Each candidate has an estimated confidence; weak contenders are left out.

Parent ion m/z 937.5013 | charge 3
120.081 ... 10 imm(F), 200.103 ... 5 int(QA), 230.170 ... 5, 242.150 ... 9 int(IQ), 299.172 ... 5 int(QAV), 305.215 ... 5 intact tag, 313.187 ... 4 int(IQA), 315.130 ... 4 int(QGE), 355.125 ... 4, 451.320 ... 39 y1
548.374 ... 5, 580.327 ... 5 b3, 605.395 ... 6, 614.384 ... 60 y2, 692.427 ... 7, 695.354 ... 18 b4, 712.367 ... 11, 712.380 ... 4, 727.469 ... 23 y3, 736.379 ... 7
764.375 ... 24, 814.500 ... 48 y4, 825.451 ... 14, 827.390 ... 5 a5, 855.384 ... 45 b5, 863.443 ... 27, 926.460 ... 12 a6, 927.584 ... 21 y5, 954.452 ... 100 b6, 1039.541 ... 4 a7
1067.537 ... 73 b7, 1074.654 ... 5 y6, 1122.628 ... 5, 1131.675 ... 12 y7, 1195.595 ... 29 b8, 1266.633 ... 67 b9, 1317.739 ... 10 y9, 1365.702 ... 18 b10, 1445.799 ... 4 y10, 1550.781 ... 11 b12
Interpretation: (tmtpro)-SSTDC(cam)VIQAVQGEGFLSLYK(tmtpro)
Confidence: almost certain
Explained intensity: 85%; Cleavages seen: 17 of 19; From protein: Mitochondrial uncoupling protein 4 (Slc25a27, Q9EPH5); Residues: 271-290; Protein's organism: Rattus norvegicus; Residues the ladder does not order: S1-T3

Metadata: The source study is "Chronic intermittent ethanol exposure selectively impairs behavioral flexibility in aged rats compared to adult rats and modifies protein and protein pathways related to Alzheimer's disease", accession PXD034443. The sample under study is from Rattus norvegicus. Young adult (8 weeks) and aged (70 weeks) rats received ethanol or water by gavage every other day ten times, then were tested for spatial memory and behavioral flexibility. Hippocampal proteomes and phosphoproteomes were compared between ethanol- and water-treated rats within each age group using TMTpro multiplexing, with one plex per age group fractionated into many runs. Sample details: material: hippocampus; time: young adult (8 weeks old at start); tmt mix: ethanol gavage and water gavage rats; fraction: 7. Digestion enzyme: trypsin. Spectrometer: Q Exactive HF.